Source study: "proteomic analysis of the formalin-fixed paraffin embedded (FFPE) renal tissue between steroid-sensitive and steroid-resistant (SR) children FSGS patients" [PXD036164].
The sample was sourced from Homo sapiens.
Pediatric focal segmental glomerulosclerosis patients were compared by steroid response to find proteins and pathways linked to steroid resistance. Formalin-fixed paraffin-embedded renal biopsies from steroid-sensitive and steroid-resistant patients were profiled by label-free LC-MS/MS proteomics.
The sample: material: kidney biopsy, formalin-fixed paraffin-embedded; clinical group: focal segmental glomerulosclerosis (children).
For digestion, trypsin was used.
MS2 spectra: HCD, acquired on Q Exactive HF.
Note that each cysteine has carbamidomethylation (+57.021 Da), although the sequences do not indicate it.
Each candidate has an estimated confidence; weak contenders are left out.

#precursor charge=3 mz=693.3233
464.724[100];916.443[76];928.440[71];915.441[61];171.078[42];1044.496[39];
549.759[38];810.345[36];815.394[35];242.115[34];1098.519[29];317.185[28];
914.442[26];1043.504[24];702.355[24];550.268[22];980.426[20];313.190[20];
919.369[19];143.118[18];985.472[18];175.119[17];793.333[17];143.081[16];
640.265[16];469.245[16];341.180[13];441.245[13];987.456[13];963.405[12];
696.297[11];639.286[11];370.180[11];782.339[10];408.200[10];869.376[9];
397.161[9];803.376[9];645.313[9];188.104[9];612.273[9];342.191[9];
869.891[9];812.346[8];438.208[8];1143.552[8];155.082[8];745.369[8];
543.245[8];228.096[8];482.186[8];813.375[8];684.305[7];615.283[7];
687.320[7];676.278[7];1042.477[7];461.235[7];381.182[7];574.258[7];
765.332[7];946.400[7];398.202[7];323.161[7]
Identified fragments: 317.19 (y3 +P[Oxidation]GK); 461.24 (y5 +GS); 645.31 (y7 +PS); 323.16 (y7 2+); 702.36 (y8 +G); 815.39 (y9 +P[Oxidation]); 408.20 (y9 2+); 928.44 (y10 +P[Oxidation]); 464.72 (y10 2+); 985.47 (y11 +G); 1098.52 (y12 +P[Oxidation]); 549.76 (y12 2+); 869.38 (y19 2+); 341.18 (b4); 980.43 (b11); 812.35 (y18-NH3 2+); 963.41 (b11-NH3); 143.12 (a2); 313.19 (a4); 687.32 (prec-H2O 3+); 242.12 (GPS internal)
Match: GLP[Oxidation]GPP[Oxidation]GSNGNP[Oxidation]GP[Oxidation]P[Oxidation]GPSGSP[Oxidation]GK - very weak